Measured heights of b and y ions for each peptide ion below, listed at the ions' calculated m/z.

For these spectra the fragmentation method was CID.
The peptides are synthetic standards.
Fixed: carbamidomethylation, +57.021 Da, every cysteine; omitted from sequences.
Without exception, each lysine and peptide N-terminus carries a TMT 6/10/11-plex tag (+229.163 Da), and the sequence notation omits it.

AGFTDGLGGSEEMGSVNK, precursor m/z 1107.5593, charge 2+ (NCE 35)
"358.229","30" = b2
"376.276","50" = y1
"490.319","110" = y2
"505.297","90" = b3
"589.387","40" = y3
"606.345","60" = b4
"676.419","50" = y4
"721.372","1000" = b5
"733.441","130" = y5
"778.393","120" = b6
"864.481","210" = y6
"891.477","180" = b7
"948.499","90" = b8
"993.524","130" = y7
"1005.520","70" = b9
"1092.552","30" = b10
"1122.566","40" = y8
"1209.598","60" = y9
"1221.595","80" = b11
"1266.620","90" = y10
"1323.641","270" = y11
"1350.637","130" = b12
"1436.725","30" = y12
"1481.678","70" = b13
"1493.747","850" = y13
"1538.699","30" = b14
"1608.774","70" = y14
"1625.731","30" = b15
"1709.821","50" = y15
"1724.800","50" = b16
"1838.843","50" = b17
"1856.890","30" = y16
"1913.911","40" = y17

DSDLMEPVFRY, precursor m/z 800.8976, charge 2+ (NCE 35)
"338.182","20" = y2
"345.197","120" = b1
"432.229","40" = b2
"471.231","50" = y7(2+)
"485.251","30" = y3
"527.773","20" = y8(2+)
"547.256","770" = b3
"584.319","70" = y4
"585.287","20" = y9(2+)
"628.803","100" = y10(2+)
"660.340","500" = b4
"681.372","850" = y5
"710.361","1000" = b10(2+)
"791.381","530" = b5
"810.414","50" = y6
"920.423","860" = b6
"941.455","100" = y7
"1017.476","70" = b7
"1054.539","750" = y8
"1116.544","150" = b8
"1169.566","60" = y9
"1256.598","180" = y10
"1263.613","50" = b9

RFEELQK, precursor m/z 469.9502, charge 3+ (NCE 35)
"188.642","30" = y1(2+)
"193.639","80" = b1(2+)
"252.671","80" = y2(2+)
"267.173","40" = b2(2+)
"309.213","50" = y3(2+)
"331.695","580" = b3(2+)
"373.734","10" = y4(2+)
"376.276","880" = y1
"386.271","40" = b1
"396.216","1000" = b4(2+)
"438.255","110" = y5(2+)
"452.758","250" = b5(2+)
"504.334","850" = y2
"516.787","420" = b6(2+)
"533.340","10" = b2
"617.418","710" = y3
"662.382","30" = b3
"746.461","210" = y4
"791.425","80" = b4
"875.504","30" = y5
"904.509","60" = b5
"1022.572","30" = y6
"1032.568","50" = b6

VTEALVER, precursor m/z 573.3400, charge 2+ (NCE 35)
"175.119","240" = y1
"304.162","30" = y2
"329.239","290" = b1
"403.230","50" = y3
"430.286","100" = b2
"516.314","60" = y4
"559.329","500" = b3
"587.351","610" = y5
"630.366","490" = b4
"716.394","140" = y6
"743.450","1000" = b5
"817.441","830" = y7
"842.518","690" = b6
"971.561","780" = b7

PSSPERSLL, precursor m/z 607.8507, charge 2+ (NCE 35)
"245.186","60" = y2
"327.223","10" = b1
"332.218","10" = y3
"357.711","30" = y6(2+)
"401.227","10" = y7(2+)
"414.255","170" = b2
"442.245","1000" = b6(2+)
"444.743","10" = y8(2+)
"485.761","600" = b7(2+)
"488.319","610" = y4
"501.287","550" = b3
"542.303","530" = b8(2+)
"598.340","600" = b4
"617.362","20" = y5
"714.414","360" = y6
"727.382","800" = b5
"801.446","190" = y7
"883.484","10" = b6
"888.479","200" = y8
"970.516","20" = b7
"1083.600","10" = b8

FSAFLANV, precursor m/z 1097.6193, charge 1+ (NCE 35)
"377.239","60" = b1
"464.271","110" = b2
"535.308","240" = b3
"682.376","700" = b4
"795.460","920" = b5
"866.497","1000" = b6
"980.540","660" = b7

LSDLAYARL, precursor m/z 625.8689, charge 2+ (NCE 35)
"261.655","20" = y4(2+)
"288.203","10" = y2
"343.254","90" = b1
"359.240","20" = y3
"430.286","50" = b2
"522.303","40" = y4
"545.313","1000" = b3
"560.322","420" = b8(2+)
"593.341","200" = y5
"658.397","90" = b4
"706.425","940" = y6
"729.434","300" = b5
"821.452","50" = y7
"892.498","150" = b6
"908.484","200" = y8
"963.535","110" = b7

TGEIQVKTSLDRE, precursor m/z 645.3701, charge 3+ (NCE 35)
"304.162","220" = y2
"331.218","20" = b1
"388.239","10" = b2
"419.188","10" = y3
"517.282","170" = b3
"532.273","10" = y4
"539.309","30" = y7(2+)
"588.843","40" = y8(2+)
"607.879","100" = b7(2+)
"619.305","40" = y5
"630.366","130" = b4
"652.872","20" = y9(2+)
"658.403","80" = b8(2+)
"701.919","130" = b9(2+)
"709.414","190" = y10(2+)
"720.352","50" = y6
"758.425","150" = b5
"773.936","10" = y11(2+)
"802.446","130" = y12(2+)
"815.974","1000" = b11(2+)
"857.493","30" = b6
"1077.610","10" = y7

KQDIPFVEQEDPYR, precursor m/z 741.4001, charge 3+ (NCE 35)
"358.247","20" = b2(2+)
"415.760","650" = b3(2+)
"435.235","420" = y3
"472.302","140" = b4(2+)
"520.829","40" = b5(2+)
"550.262","30" = y4
"587.428","20" = b1
"594.363","120" = b6(2+)
"640.301","40" = y10(2+)
"643.897","70" = b7(2+)
"679.305","20" = y5
"708.419","100" = b8(2+)
"715.487","20" = b2
"772.448","50" = b9(2+)
"807.363","40" = y6
"830.514","140" = b3
"836.969","100" = b10(2+)
"894.483","1000" = b11(2+)
"936.406","40" = y7
"943.009","20" = b12(2+)
"943.598","130" = b4
"1024.541","20" = b13(2+)
"1035.474","50" = y8
"1182.543","20" = y9
"1187.719","10" = b6
"1279.595","110" = y10
"1286.787","10" = b7
"1392.679","80" = y11
"1415.830","10" = b8

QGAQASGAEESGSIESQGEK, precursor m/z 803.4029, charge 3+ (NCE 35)
"345.703","21" = y4(2+)
"358.229","42" = b1
"376.276","453" = y1
"389.219","32" = y5(2+)
"415.250","42" = b2
"453.740","42" = y6(2+)
"486.287","74" = b3
"505.318","211" = y2
"510.282","32" = y7(2+)
"562.340","1000" = y3
"582.309","42" = y9(2+)
"614.346","221" = b4
"625.825","74" = y10(2+)
"685.383","274" = b5
"690.398","295" = y4
"754.867","189" = y12(2+)
"772.415","358" = b6
"777.430","631" = y5
"790.386","11" = y13(2+)
"818.897","32" = y14(2+)
"829.437","53" = b7
"862.413","21" = y15(2+)
"897.931","21" = y16(2+)
"900.474","232" = b8
"906.473","884" = y6
"961.961","11" = y17(2+)
"1019.557","126" = y7
"1025.990","53" = y19(2+)
"1029.516","200" = b9
"1106.589","42" = y8
"1158.559","211" = b10
"1163.611","63" = y9
"1245.591","105" = b11
"1250.643","32" = y10
"1302.612","74" = b12
"1389.644","42" = b13
"1502.728","84" = b14
"1631.771","32" = b15

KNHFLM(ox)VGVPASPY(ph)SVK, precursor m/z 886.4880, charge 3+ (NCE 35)
"376.276","270" = y1
"403.207","20" = y4(2+)
"419.769","10" = b3(2+)
"451.733","160" = y5(2+)
"475.344","70" = y2
"493.303","60" = b4(2+)
"495.249","40" = y6(2+)
"530.768","20" = y7(2+)
"549.845","60" = b5(2+)
"562.376","80" = y3
"579.294","130" = y8(2+)
"587.428","20" = b1
"623.363","80" = b6(2+)
"628.828","20" = y9(2+)
"657.339","20" = y10(2+)
"672.897","150" = b7(2+)
"701.471","440" = b2
"706.873","40" = y11(2+)
"750.942","1000" = b9(2+)
"799.468","150" = b10(2+)
"805.406","90" = y4
"834.987","290" = b11(2+)
"836.933","170" = y13(2+)
"838.530","170" = b3
"878.503","160" = b12(2+)
"902.459","320" = y5
"910.467","30" = y14(2+)
"927.029","40" = b13(2+)
"985.598","30" = b4
"989.491","190" = y6
"1036.018","30" = y16(2+)
"1048.544","10" = b14(2+)
"1060.528","70" = y7
"1092.060","40" = b15(2+)
"1098.682","50" = b5
"1141.594","90" = b16(2+)
"1157.581","730" = y8
"1245.718","30" = b6
"1256.649","50" = y9
"1313.670","90" = y10
"1344.786","30" = b7
"1412.739","20" = y11
"1500.876","170" = b9
"1597.929","30" = b10

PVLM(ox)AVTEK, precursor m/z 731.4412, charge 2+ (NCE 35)
"327.223","10" = b1
"376.276","980" = y1
"426.291","810" = b2
"505.318","430" = y2
"539.375","910" = b3
"568.333","10" = y8(2+)
"606.366","1000" = y3
"686.411","440" = b4
"705.434","510" = y4
"757.448","320" = b5
"776.472","720" = y5
"856.516","400" = b6
"923.507","370" = y6
"957.564","170" = b7
"1036.591","390" = y7
"1086.607","390" = b8
"1135.659","60" = y8

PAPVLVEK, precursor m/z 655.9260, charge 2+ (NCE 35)
"327.223","20" = b1
"359.239","10" = y4(2+)
"376.276","220" = y1
"398.260","490" = b2
"495.313","10" = b3
"505.318","190" = y2
"594.381","140" = b4
"604.387","170" = y3
"707.465","170" = b5
"717.471","190" = y4
"806.534","150" = b6
"816.539","40" = y5
"913.592","1000" = y6
"935.576","180" = b7
"984.629","90" = y7

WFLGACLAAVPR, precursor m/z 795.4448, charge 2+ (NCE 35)
"272.172","80" = y2
"313.703","10" = y6(2+)
"371.240","60" = y3
"416.250","410" = b1
"429.237","80" = y8(2+)
"442.277","90" = y4
"457.747","20" = y9(2+)
"513.314","100" = y5
"514.289","20" = y10(2+)
"563.318","470" = b2
"587.824","40" = y11(2+)
"626.398","40" = y6
"676.402","540" = b3
"733.423","210" = b4
"786.429","640" = y7
"804.461","120" = b5
"857.466","180" = y8
"914.488","1000" = y9
"964.491","130" = b6
"1027.572","520" = y10
"1077.575","70" = b7
"1148.612","180" = b8
"1174.640","860" = y11
"1219.650","200" = b9
"1318.718","260" = b10
"1415.771","50" = b11